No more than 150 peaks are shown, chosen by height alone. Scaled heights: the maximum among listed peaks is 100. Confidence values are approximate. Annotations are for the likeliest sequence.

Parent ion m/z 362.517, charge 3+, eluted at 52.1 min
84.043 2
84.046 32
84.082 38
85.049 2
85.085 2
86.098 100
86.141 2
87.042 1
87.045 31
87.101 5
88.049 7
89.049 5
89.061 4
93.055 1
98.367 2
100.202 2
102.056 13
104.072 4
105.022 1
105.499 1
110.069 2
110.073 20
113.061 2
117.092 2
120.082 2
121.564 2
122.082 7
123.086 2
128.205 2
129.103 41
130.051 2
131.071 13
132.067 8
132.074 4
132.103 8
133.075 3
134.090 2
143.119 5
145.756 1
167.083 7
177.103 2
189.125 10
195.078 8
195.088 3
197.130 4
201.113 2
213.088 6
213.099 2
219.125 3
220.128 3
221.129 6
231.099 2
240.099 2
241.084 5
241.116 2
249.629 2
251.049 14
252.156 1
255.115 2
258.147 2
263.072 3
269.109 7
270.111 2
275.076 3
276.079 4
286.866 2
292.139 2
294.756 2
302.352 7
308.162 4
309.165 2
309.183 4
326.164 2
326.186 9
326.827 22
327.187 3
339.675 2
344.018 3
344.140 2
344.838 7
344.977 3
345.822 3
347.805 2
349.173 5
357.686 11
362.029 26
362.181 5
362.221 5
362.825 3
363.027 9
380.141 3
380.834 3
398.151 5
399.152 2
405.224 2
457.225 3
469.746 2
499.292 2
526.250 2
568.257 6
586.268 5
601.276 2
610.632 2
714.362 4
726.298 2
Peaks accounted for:
  132.103 y(1)
  189.125 y(2)
  326.186 y(3)
  457.225 y(4)
  586.268 y(5)
  714.362 y(6)
  357.686 y(6)^2
  568.257 y(5)-18
  349.173 y(6)-17^2
  405.224 y(7)-18^2
  469.746 y(8)-18^2
  241.084 b(2)-18
  102.056 a(1)
  231.099 a(2)
  380.141 int(EMH-18)
  398.151 int(EMH)
  526.250 int(KEMH)
  84.046 imm. E-18
  84.082 imm. K-17
  86.098 imm. L/I
  110.073 imm. H
  85.049 imm. E-18 M+1
  85.085 imm. K-17 M+1
  327.187 y(3) M+1
  399.152 int(EMH) M+1
First choice: EEIKEMHGL (99%)
Formula: C46H76N12O16S
Monoisotopic mass: 1084.5223 Da
Taxon: Homo sapiens

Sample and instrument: The sample comes from Homo sapiens. A protease was not used on the sample before the peptides were measured. Run on Q Exactive HF, fragmented with HCD.